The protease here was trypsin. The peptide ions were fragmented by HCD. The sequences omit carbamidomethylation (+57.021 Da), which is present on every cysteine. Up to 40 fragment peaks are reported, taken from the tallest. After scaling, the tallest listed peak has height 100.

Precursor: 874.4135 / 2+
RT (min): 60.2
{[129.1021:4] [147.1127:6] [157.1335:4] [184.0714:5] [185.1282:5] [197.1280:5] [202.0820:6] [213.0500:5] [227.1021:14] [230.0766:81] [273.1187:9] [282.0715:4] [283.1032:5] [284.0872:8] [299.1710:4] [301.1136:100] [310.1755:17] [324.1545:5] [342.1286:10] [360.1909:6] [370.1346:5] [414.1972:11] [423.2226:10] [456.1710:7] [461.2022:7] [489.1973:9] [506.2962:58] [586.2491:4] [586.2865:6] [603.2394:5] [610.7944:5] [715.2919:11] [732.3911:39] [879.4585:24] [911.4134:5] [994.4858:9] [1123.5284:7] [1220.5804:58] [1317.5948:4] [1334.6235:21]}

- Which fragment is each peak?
  y_1+ at 147.1127 | y_2+ at 310.1755 | y_4+ at 506.2962 | y_6+ at 732.3911 | y_7+ at 879.4585 | y_8+ at 994.4858 | y_9+ at 1123.5284 | y_10+ at 1220.5804 | y_10++ at 610.7944 | y_11+ at 1334.6235 | b_2+ at 230.0766 | b_3+ at 301.1136 | b_4+ at 414.1972 | y_1-H2O+ at 129.1021 | y_11-NH3+ at 1317.5948 | b_2-NH3+ at 213.0500 | b_3-H2O+ at 283.1032 | b_3-NH3+ at 284.0872 | a_2+ at 202.0820 | a_3+ at 273.1187 | internal AI-CO at 157.1335 | internal AI at 185.1282 | internal PV at 197.1280 | internal PE at 227.1021 | internal AIN at 299.1710 | internal PEP at 324.1545 | internal PED at 342.1286 | internal PVY at 360.1909 | internal PEPV at 423.2226 | internal NPED at 456.1710 | internal PEDF at 489.1973 | internal PEDFP at 586.2491 | internal PEPVY at 586.2865 | internal PEDFPE at 715.2919

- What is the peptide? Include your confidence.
  NDAINPEDFPEPVYK
Assignment confidence: very high

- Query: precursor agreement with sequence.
  With a calculated m/z of 874.4123, the error comes to +1.4 ppm.

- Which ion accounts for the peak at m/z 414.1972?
  Peak at m/z 414.1972, assigned b_4+: the first 4 residues (NDAI), charge 1+.

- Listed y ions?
  y1, y2, y4, y6, y7, y8, y9, y10 and y11.